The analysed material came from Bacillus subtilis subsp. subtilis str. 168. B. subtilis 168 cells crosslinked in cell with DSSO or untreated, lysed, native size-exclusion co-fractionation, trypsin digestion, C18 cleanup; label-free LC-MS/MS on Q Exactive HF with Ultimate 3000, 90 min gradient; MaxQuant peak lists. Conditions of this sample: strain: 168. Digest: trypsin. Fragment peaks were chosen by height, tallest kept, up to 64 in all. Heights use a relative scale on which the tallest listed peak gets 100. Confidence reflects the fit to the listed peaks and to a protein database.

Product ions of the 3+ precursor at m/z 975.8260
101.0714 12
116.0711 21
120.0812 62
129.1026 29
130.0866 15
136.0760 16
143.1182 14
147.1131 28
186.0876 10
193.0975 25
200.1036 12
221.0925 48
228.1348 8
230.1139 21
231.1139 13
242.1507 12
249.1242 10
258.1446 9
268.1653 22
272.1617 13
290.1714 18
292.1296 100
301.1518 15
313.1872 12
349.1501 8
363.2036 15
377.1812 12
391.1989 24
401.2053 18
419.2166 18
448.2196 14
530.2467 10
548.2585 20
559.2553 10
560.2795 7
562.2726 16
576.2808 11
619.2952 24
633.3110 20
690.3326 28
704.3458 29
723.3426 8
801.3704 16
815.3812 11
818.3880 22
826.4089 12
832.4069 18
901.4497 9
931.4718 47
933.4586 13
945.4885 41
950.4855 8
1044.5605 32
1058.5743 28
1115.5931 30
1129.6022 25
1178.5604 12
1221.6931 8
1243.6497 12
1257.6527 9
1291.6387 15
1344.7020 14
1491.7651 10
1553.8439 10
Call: GYAVGQFNLNNLE[Methyl]FTQAILQAAEEE[Methyl]K
Certainty: strong
Alternative assignments: GYAVGQFNLNNLE[Methyl]FTQAILQAAEE[Methyl]EK - very weak
Modified residues: methylation on E13 and methylation on E25
Elemental formula: C131H201N33O43
Calculated mass: 2924.4556 Da
Bonds covered: 22 of 25
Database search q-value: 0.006
From protein: Probable fructose-bisphosphate aldolase (fbaA, P13243)
Position in protein: 17-42
Taxon: Bacillus subtilis
Observed mass: 2924.456 Da
Residues the ladder does not order: G1-Y2, N8-L9
Fragment matches (first sequence):
101.0714 12 imm. Q
116.0711 21 ?
120.0812 62 imm. F
129.1026 29 y1-H2O
130.0866 15 y1-NH3
136.0760 16 imm. Y
143.1182 14 ?
147.1131 28 y1
186.0876 10 internal-GQ
193.0975 25 a2
200.1036 12 internal-QA
221.0925 48 b2
228.1348 8 internal-NL
230.1139 21 internal-TQ
231.1139 13 internal-FT-H2O
242.1507 12 internal-LQ
249.1242 10 internal-FT
258.1446 9 ?
268.1653 22 ?
272.1617 13 y2-H2O
290.1714 18 y2
292.1296 100 b3
301.1518 15 internal-TQA
313.1872 12 internal-QAI
349.1501 8 ?
363.2036 15 a4
377.1812 12 internal-FTQ
391.1989 24 b4
401.2053 18 y3-H2O
419.2166 18 y3
448.2196 14 b5
530.2467 10 y4-H2O
548.2585 20 y4
559.2553 10 b6-NH3
560.2795 7 ?
562.2726 16 ?
576.2808 11 b6
619.2952 24 y5
633.3110 20 ?
690.3326 28 y6
704.3458 29 ?
723.3426 8 b7
801.3704 16 y7-NH3
815.3812 11 ?
818.3880 22 y7
826.4089 12 ?
832.4069 18 ?
901.4497 9 ?
931.4718 47 y8
933.4586 13 b9-NH3
945.4885 41 ?
950.4855 8 b9
1044.5605 32 y9
1058.5743 28 ?
1115.5931 30 y10
1129.6022 25 ?
1178.5604 12 b11
1221.6931 8 ?
1243.6497 12 y11
1257.6527 9 ?
1291.6387 15 b12
1344.7020 14 y12
1491.7651 10 y13
1553.8439 10 ?